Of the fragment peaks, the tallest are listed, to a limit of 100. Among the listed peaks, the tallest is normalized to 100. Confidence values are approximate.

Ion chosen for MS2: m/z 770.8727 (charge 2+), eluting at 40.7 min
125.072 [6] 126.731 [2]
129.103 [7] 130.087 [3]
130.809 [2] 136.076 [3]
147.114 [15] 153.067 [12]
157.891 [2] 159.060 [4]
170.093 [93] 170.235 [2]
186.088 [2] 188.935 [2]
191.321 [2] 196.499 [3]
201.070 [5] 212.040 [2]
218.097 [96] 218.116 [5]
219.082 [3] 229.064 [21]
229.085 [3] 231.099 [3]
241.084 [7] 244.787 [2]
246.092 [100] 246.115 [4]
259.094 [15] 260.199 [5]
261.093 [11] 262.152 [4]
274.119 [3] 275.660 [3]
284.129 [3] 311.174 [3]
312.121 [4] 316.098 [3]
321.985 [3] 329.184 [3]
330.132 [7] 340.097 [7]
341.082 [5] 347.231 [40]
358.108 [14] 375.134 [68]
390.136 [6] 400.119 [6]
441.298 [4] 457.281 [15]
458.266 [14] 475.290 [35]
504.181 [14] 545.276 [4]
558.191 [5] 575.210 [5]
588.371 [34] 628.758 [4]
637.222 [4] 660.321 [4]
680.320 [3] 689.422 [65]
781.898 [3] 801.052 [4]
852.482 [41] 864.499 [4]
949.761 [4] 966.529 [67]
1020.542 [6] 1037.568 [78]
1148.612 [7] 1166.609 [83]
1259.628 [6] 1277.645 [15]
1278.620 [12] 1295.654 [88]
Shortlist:
#1 NMEQ[Deamidated]ANYTIQSLK: near certain
Chemical formula: C65H105N17O24S
Share of listed intensity explained: 81%
Bond coverage: 11 of 12
Explained peaks: 129.103 [y1-H2O]; 130.087 [y1-NH3]; 136.076 [Y immonium]; 147.114 [y1]; 186.088 [internal AN]; 218.097 [a2]; 229.064 [b2-NH3]; 231.099 [internal EQ[Deamidated]-CO]; 241.084 [internal EQ[Deamidated]-H2O]; 246.092 [b2]; 259.094 [internal EQ[Deamidated]]; 260.199 [y2]; 261.093 [internal ME]; 311.174 [internal IQS-H2O]; 312.121 [internal EQ[Deamidated]A-H2O]; 329.184 [internal IQS]; 330.132 [internal EQ[Deamidated]A]; 347.231 [y3]; 358.108 [b3-NH3]; 375.134 [b3]; 390.136 [internal MEQ[Deamidated]]; 457.281 [y4-H2O]; 458.266 [y4-NH3]; 475.290 [y4]; 504.181 [b4]; 558.191 [b5-NH3]; 575.210 [b5]; 588.371 [y5]; 689.422 [y6]; 852.482 [y7]; 966.529 [y8]; 1020.542 [y9-NH3]; 1037.568 [y9]; 1166.609 [y10]; 1277.645 [y11-H2O]; 1278.620 [y11-NH3]; 1295.654 [y11]

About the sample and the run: Sample from Homo sapiens. Fragmentation technique: HCD.